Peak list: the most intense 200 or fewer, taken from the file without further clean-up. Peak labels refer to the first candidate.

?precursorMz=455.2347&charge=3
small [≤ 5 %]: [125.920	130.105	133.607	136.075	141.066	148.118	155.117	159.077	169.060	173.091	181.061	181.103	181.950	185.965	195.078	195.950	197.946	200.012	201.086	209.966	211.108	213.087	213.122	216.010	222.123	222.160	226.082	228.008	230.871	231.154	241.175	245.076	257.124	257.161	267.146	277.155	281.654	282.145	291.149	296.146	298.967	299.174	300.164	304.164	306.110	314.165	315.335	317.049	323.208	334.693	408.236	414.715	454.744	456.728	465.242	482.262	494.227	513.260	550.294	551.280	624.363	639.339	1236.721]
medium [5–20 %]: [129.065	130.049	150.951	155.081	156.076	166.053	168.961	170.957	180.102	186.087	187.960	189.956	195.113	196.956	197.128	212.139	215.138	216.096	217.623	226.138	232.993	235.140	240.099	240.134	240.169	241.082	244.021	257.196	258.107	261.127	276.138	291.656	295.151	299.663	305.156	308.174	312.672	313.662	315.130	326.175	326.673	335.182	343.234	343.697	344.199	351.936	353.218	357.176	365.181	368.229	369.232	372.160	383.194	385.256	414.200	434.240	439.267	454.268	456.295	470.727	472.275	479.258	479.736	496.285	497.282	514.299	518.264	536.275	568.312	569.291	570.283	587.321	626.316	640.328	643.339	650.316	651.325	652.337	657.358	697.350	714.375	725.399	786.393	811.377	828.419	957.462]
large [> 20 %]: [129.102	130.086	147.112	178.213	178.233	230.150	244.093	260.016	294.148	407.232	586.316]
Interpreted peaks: 147.112 [y(1)]; 294.148 [y(2)]; 407.232 [y(3)]; 536.275 [y(4)]; 650.316 [y(5)]; 257.196 [b(2)]; 129.102 [b(2)²⁺]; 385.256 [b(3)]; 514.299 [b(4)]; 643.339 [b(5)]; 714.375 [b(6)]; 828.419 [b(7)]; 414.715 [b(7)²⁺]; 957.462 [b(8)]; 130.086 [y(1)-NH3]; 230.150 [y(2)-CH4SO]; 276.138 [y(2)-H2O]; 343.234 [y(3)-CH4SO]; 472.275 [y(4)-CH4SO]; 518.264 [y(4)-H2O]; 586.316 [y(5)-CH4SO]; 657.358 [y(6)-CH4SO]; 786.393 [y(7)-CH4SO]; 240.169 [b(2)-NH3]; 368.229 [b(3)-NH3]; 496.285 [b(4)-H2O]; 626.316 [b(5)-NH3]; 313.662 [b(5)-NH3²⁺]; 697.350 [b(6)-NH3]; 315.130 [int. EAN]; 357.176 [int. NEI]; 148.118 [y(1)+i]; 231.154 [y(2)-CH4SO+i]; 295.151 [y(2)+i]; 314.165 [b(5)-NH3²⁺+i]; 369.232 [b(3)-NH3+i]; 408.236 [y(3)+i]; 587.321 [y(5)-CH4SO+i]; 651.325 [y(5)+i]
Best match: KKQEEANEIM[+15.9949]K (firm)
Monoisotopic mass: 1362.6813 Da; Bonds covered: 9 of 10; Stretches of unproven order: none

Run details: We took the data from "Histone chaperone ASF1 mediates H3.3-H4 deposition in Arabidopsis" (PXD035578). The sample derives from Arabidopsis thaliana. The study asks whether the Arabidopsis histone chaperone ASF1 works with the HIRA (H3.3) or CAF-1 (H3.1) deposition pathway. Immunoprecipitation-mass spectrometry of tagged ASF1A and ASF1B from inflorescences identified interacting proteins, alongside genetic, chromatin and transcriptomic analyses of asf1 mutants. Sample details: strain: Col-0; method: IP-MS, 140 min gradient, Orbitrap. Digestion of the proteins employed trypsin. Fragmented using HCD.